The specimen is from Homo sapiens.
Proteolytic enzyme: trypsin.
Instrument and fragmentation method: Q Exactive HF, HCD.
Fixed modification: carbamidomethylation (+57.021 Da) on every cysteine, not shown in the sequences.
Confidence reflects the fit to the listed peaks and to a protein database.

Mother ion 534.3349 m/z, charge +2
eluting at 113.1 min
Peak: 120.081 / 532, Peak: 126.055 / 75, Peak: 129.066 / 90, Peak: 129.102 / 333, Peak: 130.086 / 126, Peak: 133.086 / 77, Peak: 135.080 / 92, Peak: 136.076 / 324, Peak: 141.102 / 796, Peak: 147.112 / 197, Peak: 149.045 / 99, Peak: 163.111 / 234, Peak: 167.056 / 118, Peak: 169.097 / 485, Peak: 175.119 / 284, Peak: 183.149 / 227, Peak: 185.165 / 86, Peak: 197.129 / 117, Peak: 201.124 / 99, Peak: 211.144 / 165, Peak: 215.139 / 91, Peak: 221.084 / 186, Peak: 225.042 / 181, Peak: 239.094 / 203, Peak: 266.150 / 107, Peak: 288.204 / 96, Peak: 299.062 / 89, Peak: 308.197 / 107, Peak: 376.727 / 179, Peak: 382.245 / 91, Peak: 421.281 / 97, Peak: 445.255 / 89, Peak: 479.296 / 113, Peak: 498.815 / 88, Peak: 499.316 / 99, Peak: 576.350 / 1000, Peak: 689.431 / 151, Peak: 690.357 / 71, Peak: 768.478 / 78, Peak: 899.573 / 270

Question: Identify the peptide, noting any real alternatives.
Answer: APPILPPHLL, probability 0.99

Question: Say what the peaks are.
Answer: {"a2": 141.102, "b2": 169.097, "b3": 266.150, "int PPI": 308.197, "y3": 382.245, "int PPIL": 421.281, "int LPPH": 445.255, "y4": 479.296, "y9(2+)": 498.815, "y9(2+) isotope": 499.316, "y5": 576.350, "y6": 689.431, "y8": 899.573}